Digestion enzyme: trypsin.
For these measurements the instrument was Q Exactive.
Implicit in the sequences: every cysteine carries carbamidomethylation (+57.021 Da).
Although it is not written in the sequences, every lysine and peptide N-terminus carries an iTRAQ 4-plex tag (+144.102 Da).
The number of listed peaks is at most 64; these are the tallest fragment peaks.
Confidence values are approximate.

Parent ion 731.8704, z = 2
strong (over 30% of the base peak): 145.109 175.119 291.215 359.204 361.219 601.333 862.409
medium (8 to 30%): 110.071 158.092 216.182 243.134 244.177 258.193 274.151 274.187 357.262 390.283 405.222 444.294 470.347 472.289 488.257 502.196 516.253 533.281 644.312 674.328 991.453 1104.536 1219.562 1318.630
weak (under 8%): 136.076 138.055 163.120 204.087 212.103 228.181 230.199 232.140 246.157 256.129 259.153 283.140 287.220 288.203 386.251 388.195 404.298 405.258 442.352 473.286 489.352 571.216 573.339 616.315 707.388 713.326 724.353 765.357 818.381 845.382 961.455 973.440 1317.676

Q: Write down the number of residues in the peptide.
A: 12 residues in total.

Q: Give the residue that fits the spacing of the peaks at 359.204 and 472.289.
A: A residue mass of 113.084, that of leucine or isoleucine (L/I), matches the observed gap of 113.085.

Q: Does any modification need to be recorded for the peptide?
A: Negative.

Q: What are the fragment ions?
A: 145.11: whole tag | 158.09: y1-NH3 | 175.12: y1 | 216.18: a1 | 243.13: internal LE | 244.18: b1 | 256.13: internal PGT | 274.19: y2 | 359.20: b2 | 361.22: y3 | 444.29: a3 | 472.29: b3 | 502.20: internal PGTMD | 573.34: a4 | 601.33: b4 | 765.36: y7 | 845.38: y8-NH3 | 862.41: y8 | 973.44: y9-H2O | 991.45: y9 | 1104.54: y10 | 1219.56: y11

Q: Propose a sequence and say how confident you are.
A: VDLEPGTMDSVR
Match probability: 99%

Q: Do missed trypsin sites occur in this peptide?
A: No missed sites.

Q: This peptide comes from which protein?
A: Tubulin beta-3 chain (Tubb3, Q9ERD7), residues 66 to 77 (other genes whose proteins hold it: 6).